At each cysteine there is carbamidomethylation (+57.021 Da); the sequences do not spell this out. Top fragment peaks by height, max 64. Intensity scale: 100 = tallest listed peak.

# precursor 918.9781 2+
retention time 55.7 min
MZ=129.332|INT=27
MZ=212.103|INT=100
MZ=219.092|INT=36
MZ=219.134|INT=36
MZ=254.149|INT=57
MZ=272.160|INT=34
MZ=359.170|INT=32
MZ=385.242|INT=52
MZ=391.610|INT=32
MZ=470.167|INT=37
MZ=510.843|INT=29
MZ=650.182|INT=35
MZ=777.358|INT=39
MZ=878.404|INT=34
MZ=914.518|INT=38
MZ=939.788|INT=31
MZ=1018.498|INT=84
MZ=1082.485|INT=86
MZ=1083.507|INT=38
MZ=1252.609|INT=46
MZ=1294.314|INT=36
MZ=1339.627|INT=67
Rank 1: ASIILSGLGFTPEM[Oxidation]QTR (confidence 0.90)
Formula: C80H133N21O26S
Calculated mass: 1835.9451 Da
Backbone bonds with an ion: 7 of 16
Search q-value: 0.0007
Order taken from the database: A1-I3, G7-L8, G9-F10, P12-R17
Fragment assignments: 254.149 [b3-H2O]; 272.160 [b3]; 385.242 [b4]; 777.358 [y6]; 878.404 [y7]; 1018.498 [y9-CH4SO]; 1082.485 [y9]; 1252.609 [y11]; 1339.627 [y12]

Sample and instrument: Proteins were subjected to digestion with trypsin. Fragmentation was carried out by HCD, with Q Exactive as the instrument.